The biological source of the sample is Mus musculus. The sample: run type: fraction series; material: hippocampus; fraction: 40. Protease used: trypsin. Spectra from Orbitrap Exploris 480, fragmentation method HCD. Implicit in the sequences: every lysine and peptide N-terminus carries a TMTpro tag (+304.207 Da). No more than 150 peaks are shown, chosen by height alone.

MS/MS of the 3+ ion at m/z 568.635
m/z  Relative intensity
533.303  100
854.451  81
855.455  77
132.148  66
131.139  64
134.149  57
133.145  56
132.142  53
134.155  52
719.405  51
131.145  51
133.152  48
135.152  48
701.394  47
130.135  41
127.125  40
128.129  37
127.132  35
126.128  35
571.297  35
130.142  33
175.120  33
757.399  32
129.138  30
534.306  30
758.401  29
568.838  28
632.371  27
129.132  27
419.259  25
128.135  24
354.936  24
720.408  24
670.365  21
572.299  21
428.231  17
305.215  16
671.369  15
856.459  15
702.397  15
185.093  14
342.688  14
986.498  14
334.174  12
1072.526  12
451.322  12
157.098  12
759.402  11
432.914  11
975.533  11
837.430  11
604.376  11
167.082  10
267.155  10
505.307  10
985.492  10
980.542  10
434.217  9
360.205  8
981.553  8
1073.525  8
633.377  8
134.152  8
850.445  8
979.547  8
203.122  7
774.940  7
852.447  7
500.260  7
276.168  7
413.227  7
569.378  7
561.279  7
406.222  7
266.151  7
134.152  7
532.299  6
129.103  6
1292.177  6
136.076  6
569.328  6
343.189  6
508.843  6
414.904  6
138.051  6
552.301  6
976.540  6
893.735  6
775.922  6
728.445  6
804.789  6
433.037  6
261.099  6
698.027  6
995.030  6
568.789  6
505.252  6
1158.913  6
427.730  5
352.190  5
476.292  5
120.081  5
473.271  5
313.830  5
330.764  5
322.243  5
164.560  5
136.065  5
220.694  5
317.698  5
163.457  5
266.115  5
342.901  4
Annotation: 175.120 y1, 276.168 y2, 413.227 y3, 500.260 y4, 571.297 y5, 670.365 y6, 757.399 y7, 854.451 y8, 427.730 y8^2, 985.492 y9, 1072.526 y10, 419.259 b1, 533.303 b2, 632.371 b3, 719.405 b4, 850.445 b5, 837.430 y8-NH3, 701.394 b4-H2O, 505.307 a2, 604.376 a3, 852.447 prec^2, 157.098 internal PS-CO, 167.082 internal PS-H2O, 185.093 internal PS, 305.215 intact tag, 126.128 tag reporter, 127.125 tag reporter, 127.132 tag reporter, 128.129 tag reporter, 128.135 tag reporter, 129.132 tag reporter, 129.138 tag reporter, 130.135 tag reporter, 130.142 tag reporter, 131.139 tag reporter, 131.145 tag reporter, 132.142 tag reporter, 132.148 tag reporter, 133.145 tag reporter, 133.152 tag reporter, 134.149 tag reporter, 134.152 tag reporter, 134.152 tag reporter, 134.155 tag reporter, 135.152 tag reporter, 534.306 b2 iso1, 572.299 y5 iso1, 633.377 b3 iso1, 671.369 y6 iso1, 702.397 b4-H2O iso1, 720.408 b4 iso1, 758.401 y7 iso1, 759.402 y7 iso2, 855.455 y8 iso1, 856.459 y8 iso2, 1073.525 y10 iso1
Assignment: NNVSMPSVASHTR (prob. 0.99)
Mods: only the fixed ones; Bond coverage: 12 of 12; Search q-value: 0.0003; Residues the ladder does not order: none